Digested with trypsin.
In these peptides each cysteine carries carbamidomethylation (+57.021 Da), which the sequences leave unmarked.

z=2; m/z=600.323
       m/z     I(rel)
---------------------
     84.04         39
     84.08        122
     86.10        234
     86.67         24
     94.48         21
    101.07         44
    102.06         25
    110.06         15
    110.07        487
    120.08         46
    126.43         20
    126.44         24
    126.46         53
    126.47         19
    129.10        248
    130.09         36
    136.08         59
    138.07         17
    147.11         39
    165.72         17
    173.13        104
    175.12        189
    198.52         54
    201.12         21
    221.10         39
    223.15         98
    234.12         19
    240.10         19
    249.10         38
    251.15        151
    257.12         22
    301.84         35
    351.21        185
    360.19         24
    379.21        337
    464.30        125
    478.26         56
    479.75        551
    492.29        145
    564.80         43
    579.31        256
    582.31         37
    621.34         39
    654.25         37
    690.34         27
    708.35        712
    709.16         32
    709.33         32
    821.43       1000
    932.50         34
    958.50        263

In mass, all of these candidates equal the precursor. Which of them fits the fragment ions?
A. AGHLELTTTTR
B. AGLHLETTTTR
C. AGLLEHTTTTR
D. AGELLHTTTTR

B, sequence AGLHLETTTTR.

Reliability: confident
Ions assigned: 821.43 [y7]; 708.35 [y6]; 479.75 [y8 2+]; 110.07 [H immonium]; 379.21 [b4]; 958.50 [y8]; 579.31 [y5]; 86.10 [L/I immonium]; 175.12 [y1]; 351.21 [a4]; 251.15 [internal LH]; 492.29 [b5]; 464.30 [a5]; 223.15 [internal LH-CO]; 478.26 [y4]; 101.07 [a2]; 564.80 [y10 2+]; 84.04 [E-H2O immonium]; 621.34 [b6]; 690.34 [y6-H2O]; 102.06 [E immonium]; 360.19 [y3-NH3]